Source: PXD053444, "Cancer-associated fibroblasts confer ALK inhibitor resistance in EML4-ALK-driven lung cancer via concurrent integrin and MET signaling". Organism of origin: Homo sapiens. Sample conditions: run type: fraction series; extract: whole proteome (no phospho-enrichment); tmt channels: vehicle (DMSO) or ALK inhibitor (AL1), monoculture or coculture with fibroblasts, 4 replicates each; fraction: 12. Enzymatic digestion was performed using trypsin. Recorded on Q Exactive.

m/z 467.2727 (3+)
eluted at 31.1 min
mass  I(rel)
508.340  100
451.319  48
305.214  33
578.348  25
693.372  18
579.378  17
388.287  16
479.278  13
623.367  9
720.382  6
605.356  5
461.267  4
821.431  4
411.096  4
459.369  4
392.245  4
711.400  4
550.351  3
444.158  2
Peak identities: {"451.32": "y_1 +K(+304.21)", "508.34": "y_2 +G", "579.38": "y_3 +A", "461.27": "y_6^2 +VDQ", "392.25": "b_1 +(+304.21)-S", "479.28": "b_2 +S", "578.35": "b_3 +V", "693.37": "b_4 +D", "821.43": "b_5 +Q", "550.35": "a_3", "305.21": "tag ion"}
Top hit: (+304.21)-SSVDQAGK(+304.21)
Confidence: 99%
Molecular formula: C47[13C]14H104N12[15N]4O20
Precursor mass error: -0.1 ppm
Explained intensity: 85%
Backbone bonds with an ion: 7 of 7
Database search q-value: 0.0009
From protein: U3 small nucleolar ribonucleoprotein protein MPP10 (MPHOSPH10, O00566)
Protein positions: 602-609
Organism: Homo sapiens
Order taken from the database: none